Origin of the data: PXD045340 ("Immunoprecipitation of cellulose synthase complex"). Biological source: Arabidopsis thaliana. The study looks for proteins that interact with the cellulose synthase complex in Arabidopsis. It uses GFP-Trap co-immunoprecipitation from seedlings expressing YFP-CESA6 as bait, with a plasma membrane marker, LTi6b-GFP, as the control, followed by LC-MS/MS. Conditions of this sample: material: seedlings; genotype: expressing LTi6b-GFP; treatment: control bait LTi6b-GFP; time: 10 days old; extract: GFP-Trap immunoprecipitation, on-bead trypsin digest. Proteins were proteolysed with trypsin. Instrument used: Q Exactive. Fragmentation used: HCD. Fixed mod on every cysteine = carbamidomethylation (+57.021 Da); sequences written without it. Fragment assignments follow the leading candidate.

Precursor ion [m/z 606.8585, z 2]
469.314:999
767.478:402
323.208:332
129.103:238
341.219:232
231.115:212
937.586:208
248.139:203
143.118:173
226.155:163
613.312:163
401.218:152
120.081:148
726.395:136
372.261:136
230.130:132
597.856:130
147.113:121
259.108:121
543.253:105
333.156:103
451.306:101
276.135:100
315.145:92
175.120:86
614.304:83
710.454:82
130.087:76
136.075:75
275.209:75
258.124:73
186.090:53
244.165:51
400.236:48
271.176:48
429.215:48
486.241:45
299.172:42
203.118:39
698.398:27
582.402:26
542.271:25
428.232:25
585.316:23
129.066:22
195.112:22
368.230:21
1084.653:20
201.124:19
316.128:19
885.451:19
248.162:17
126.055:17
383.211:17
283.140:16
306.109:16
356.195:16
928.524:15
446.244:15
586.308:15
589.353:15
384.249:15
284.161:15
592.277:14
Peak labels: 469.314 y4 | 767.478 y8 | 323.208 int PPK | 129.103 y1-18 | 937.586 y10 | 248.139 a2 | 226.155 int PK | 613.312 b7-18 | 120.081 Imm-F | 726.395 b8-18 | 372.261 y3 | 597.856 p-18(2+) | 147.113 y1 | 259.108 b2-17 | 543.253 b6-17 | 333.156 b3 | 451.306 y4-18 | 276.135 b2 | 315.145 b3-18 | 710.454 y7 | 130.087 y1-17 | 275.209 y2 | 258.124 b2-18 | 429.215 b4-17 | 299.172 int IGGA | 582.402 y5 | 542.271 b6-18 | 428.232 b4-18 | 129.066 int GA | 195.112 int PP | 1084.653 y11 | 316.128 b3-17 | 446.244 b4
Putative peptide: QFGIGGALPPKK
Posterior probability: 0.99
PTMs: none; Calculated mass: 1211.7026 Da; Matched intensity: 73%; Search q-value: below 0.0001; Residues whose order the peaks leave open: G6-A7